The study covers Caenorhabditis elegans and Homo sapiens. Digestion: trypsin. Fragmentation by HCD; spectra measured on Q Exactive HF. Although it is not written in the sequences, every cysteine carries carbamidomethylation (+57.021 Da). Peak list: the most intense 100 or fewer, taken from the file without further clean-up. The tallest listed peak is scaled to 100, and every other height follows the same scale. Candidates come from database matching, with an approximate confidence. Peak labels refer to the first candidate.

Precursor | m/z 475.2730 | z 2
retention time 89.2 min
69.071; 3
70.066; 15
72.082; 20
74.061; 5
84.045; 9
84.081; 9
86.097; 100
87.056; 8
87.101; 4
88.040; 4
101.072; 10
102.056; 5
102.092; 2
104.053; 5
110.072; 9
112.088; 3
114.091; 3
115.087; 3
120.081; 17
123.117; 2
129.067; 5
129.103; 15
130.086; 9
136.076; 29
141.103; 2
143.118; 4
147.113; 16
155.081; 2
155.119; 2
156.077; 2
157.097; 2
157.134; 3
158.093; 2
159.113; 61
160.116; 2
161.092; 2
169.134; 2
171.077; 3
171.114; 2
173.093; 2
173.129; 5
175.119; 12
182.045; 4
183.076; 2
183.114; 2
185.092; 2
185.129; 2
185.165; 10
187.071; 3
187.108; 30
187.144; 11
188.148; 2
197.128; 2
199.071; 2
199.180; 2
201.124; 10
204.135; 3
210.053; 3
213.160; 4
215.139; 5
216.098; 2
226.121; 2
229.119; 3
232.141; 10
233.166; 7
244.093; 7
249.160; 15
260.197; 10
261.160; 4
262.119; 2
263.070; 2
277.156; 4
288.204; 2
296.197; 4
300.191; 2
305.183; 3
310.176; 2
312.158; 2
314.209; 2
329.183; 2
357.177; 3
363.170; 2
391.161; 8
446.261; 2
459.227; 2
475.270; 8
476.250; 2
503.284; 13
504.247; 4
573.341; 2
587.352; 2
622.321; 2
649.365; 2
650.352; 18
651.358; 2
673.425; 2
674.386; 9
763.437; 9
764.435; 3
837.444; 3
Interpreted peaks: 147.11 = y1 +K; 260.20 = y2 +I; 446.26 = y4 +GE; 503.28 = y5 +G; 650.35 = y6 +F; 763.44 = y7 +I; 187.11 = b2 +SV; 300.19 = b3 +I; 129.10 = y1-H2O; 130.09 = y1-NH3; 159.11 = a2; 475.27 = prec^2; 185.17 = int(VI-CO); 187.07 = int(GE); 213.16 = int(VI); 233.17 = int(IF-CO); 244.09 = int(GGE); 261.16 = int(IF); 262.12 = int(FGG); 357.18 = int(GGEI); 391.16 = int(FGGE); 72.08 = immonium V; 84.05 = immonium E-H2O; 84.08 = immonium K-NH3; 86.10 = immonium L/I; 102.06 = immonium E; 120.08 = immonium F; 87.10 = immonium L/I isotope; 160.12 = a2 isotope; 651.36 = y6 isotope; 764.44 = y7 isotope
ID: SVIFGGEIK
Certainty: near certain
PTMs: none; Mass error: +3.6 ppm; Backbone bonds with an ion: 6 of 8; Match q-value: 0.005; Taxon: Caenorhabditis elegans; Precursor neutral mass: 948.531 Da; Peptide ends: one end was not made by the enzyme